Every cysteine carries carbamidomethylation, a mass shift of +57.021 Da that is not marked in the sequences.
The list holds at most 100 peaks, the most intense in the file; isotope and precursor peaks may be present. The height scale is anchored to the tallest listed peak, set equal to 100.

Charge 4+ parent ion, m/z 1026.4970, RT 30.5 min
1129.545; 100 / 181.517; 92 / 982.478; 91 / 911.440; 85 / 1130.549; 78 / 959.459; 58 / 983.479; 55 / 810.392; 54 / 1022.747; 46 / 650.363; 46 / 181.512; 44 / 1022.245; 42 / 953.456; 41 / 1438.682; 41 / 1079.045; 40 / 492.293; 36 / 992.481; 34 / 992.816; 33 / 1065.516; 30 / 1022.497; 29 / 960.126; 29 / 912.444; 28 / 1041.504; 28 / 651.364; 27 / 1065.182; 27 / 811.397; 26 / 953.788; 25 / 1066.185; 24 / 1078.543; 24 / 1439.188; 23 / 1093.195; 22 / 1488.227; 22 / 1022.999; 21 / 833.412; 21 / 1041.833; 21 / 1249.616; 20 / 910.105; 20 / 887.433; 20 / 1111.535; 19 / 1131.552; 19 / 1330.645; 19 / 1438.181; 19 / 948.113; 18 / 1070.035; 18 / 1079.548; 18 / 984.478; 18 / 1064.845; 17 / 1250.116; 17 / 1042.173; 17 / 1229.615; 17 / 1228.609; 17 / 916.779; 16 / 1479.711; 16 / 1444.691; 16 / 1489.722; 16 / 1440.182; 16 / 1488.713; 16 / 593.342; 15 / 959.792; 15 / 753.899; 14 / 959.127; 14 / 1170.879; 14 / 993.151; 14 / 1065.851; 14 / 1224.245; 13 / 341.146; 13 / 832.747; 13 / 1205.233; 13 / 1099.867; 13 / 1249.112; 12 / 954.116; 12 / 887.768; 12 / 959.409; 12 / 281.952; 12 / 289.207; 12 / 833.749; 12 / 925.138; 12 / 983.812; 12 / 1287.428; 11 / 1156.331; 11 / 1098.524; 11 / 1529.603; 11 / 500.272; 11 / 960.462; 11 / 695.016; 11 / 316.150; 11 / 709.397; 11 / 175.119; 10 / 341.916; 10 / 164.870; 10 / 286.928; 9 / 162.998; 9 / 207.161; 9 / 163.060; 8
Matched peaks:
175.119: y1 +R
492.293: y4 +GFI
593.342: y5 +T
650.363: y6 +G
810.392: y7 +C
911.440: y8 +T
982.478: y9 +A
1129.545: y10 +F
1228.609: y11 +V
1444.691: y13 +SE
500.272: b4
753.899: b13^2
1078.543: b19^2
832.747: b22^3 +PNE
1438.181: b25^2 +YSE
959.127: b25^3
1064.845: b28^3 +VFA
1098.524: b29^3 +T
1170.879: b31^3 +CG
1111.535: y10-18
1070.035: b19-17^2
1022.245: p-17^4
316.150: int. SEV
341.146: int. PNE
651.364: y6 isotope
811.397: y7 isotope
912.444: y8 isotope
983.479: y9 isotope
984.478: y9 2nd isotope
1022.497: p-17^4 isotope
1022.747: p-17^4 2nd isotope
1022.999: p-17^4 3rd isotope
1065.182: b28^3 isotope
1065.516: b28^3 2nd isotope
1065.851: b28^3 3rd isotope
1079.045: b19^2 isotope
1079.548: b19^2 2nd isotope
1130.549: y10 isotope
1131.552: y10 2nd isotope
1229.615: y11 isotope
1438.682: b25^2 isotope
1439.188: b25^2 2nd isotope
First choice: LKEELVQTAHNDKINGM(ox)AFPNEYSEVFATCGTGFIR
Certainty: fairly high
Alternative assignments: none
PTMs: oxidation on M17 | Chemical formula: C180H276N48O58S2 | Calculated monoisotopic mass: 4101.9565 Da | Mass error: +0.6 ppm | Order taken from the database: L1-E4, L5-K13, I14-F19, P20-E22, S24-E25, G33-I35

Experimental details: The material is from Chlamydomonas reinhardtii. Deciliated cilia cross-linked in situ with 1 mM DSSO, acetone precipitated, reduced, alkylated, digested with trypsin/LysC, C18 desalted, fractionated by Superdex 30 size exclusion chromatography; Orbitrap Eclipse LC-MS with FAIMS at several compensation voltages. Experimental condition: strain: CC-4422 (dhc1b-3, mt+); genotype: dhc1b-3 temperature-sensitive dynein-2 heavy chain mutant; material: cilia; treatment: 34 °C for 10 hours, in situ DSSO cross-linking; medium: Tris-acetate-phosphate (TAP); extract: DSSO cross-linked peptides, size exclusion chromatography fraction; fraction: SEC B2. Cleaved with trypsin. Mass spectrometer used: Orbitrap Eclipse.